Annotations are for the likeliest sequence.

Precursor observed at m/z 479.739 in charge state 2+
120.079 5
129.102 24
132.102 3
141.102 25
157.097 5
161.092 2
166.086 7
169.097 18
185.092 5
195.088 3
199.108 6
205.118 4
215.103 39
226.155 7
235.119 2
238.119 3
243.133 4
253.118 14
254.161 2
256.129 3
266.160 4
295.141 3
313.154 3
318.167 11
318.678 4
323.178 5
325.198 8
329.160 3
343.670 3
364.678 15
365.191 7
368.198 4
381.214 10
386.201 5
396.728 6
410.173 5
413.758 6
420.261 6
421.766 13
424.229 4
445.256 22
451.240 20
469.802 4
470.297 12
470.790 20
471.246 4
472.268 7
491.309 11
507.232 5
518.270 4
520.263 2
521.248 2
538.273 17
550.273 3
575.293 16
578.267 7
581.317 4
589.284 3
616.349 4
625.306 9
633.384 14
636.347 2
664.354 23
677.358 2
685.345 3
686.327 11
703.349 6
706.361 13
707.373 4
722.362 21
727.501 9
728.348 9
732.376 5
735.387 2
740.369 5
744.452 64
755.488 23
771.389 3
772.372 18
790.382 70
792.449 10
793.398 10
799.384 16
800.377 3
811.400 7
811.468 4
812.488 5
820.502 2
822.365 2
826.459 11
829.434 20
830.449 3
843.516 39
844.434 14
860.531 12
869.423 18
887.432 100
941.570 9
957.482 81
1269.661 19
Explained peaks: 166.09 = y1, 253.12 = y2, 381.21 = y3, 518.27 = y4, 575.29 = y5, 703.35 = y6, 790.38 = y7, 887.43 = y8, 169.10 = b2, 256.13 = b3, 578.27 = b6, 706.36 = b7, 793.40 = b8, 685.35 = y6-18, 686.33 = y6-17, 343.67 = y6-17^2+, 772.37 = y7-18, 869.42 = y8-18, 238.12 = b3-18, 141.10 = a2, 550.27 = a6, 451.24 = internal QGHK, 507.23 = internal PSQGH, 120.08 = immonium F
Rank 1: APSQGHKSF [good]
Modified residues: none; Chemical formula: C42H63N13O13; Calculated monoisotopic mass: 957.4668 Da; Explained intensity: 33%; Backbone bonds with an ion: 8 of 8; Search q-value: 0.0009; Protein: Pleckstrin homology domain-containing family M member 1 (PLEKHM1, Q9Y4G2); Protein positions: 510-518; Protein's organism: Homo sapiens; Precursor neutral mass: 957.463 Da; Order taken from the database: none

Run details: Biological source: Homo sapiens. Sample conditions: strain: C1R.B*07:02; material: B-lymphoblastoid cells; genotype: transfected with HLA-B*07:02; treatment: uninfected; extract: HLA class I peptides immunopurified with W6/32 antibody; fraction: pool 6. The analysis was done without digesting the sample with a protease. The data come from Q Exactive.